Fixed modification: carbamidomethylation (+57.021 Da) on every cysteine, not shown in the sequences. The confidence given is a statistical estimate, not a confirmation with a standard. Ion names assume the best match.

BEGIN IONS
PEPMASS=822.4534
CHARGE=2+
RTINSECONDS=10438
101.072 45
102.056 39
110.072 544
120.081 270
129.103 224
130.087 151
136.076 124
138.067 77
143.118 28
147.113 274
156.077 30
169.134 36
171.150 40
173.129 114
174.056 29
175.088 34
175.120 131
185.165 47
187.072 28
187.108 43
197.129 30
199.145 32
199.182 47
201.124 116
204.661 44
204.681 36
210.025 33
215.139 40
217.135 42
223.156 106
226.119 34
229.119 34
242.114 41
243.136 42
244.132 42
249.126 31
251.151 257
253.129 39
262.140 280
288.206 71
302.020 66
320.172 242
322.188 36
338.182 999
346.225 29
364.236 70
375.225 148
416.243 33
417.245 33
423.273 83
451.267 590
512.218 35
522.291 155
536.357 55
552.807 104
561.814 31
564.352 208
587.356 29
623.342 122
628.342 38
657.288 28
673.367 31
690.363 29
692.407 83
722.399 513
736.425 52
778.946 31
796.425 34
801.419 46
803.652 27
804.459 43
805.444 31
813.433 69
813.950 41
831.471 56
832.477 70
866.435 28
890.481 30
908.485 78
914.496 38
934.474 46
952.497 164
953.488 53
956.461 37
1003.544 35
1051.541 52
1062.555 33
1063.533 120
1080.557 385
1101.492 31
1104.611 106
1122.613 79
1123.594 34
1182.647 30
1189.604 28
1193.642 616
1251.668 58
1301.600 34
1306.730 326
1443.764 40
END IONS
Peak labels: 147.113 [y1 +K] | 262.140 [y2 +D] | 375.225 [y3 +I] | 522.291 [y4 +F] | 623.342 [y5 +T] | 736.425 [y6 +L] | 952.497 [y8 +ES] | 1080.557 [y9 +Q] | 1193.642 [y10 +I] | 1306.730 [y11 +L] | 722.399 [y12++ +H] | 778.946 [y13++ +L] | 201.124 [b2 +SL] | 338.182 [b3 +H] | 451.267 [b4 +L] | 564.352 [b5 +I] | 692.407 [b6 +Q] | 908.485 [b8 +ES] | 1122.613 [b10 +LT] | 561.814 [b10++] | 129.103 [y1-H2O] | 130.087 [y1-NH3] | 244.132 [y2-H2O] | 805.444 [y7-H2O] | 1062.555 [y9-H2O] | 1063.533 [y9-NH3] | 320.172 [b3-H2O] | 890.481 [b8-H2O] | 1104.611 [b10-H2O] | 552.807 [b10-H2O++] | 1251.668 [b11-H2O] | 173.129 [a2] | 423.273 [a4] | 536.357 [a5] | 813.950 [p-NH3++] | 197.129 [int(LT-H2O)] | 215.139 [int(LT)] | 223.156 [int(LH-CO)] | 229.119 [int(ID)] | 249.126 [int(TF)] | 251.151 [int(LH)] | 364.236 [int(LHL)] | 101.072 [imm Q] | 102.056 [imm E] | 110.072 [imm H] | 120.081 [imm F]
First choice: SLHLIQESLTFIDK
Match probability: 0.99
PTMs: none | Molecular formula: C75H122N18O23 | Share of listed intensity explained: 78% | Cleavages seen: 12 of 13 | Organism: Homo sapiens | Measured neutral mass: 1642.892 Da

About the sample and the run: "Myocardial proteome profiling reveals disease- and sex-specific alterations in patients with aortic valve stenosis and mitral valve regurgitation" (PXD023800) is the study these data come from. The sample is from Homo sapiens. Sample details: run type: pooled QC; method: Q Exactive HF-X, label-free data-dependent acquisition, unfractionated. Digestion: trypsin. The experiment used HCD for fragmentation.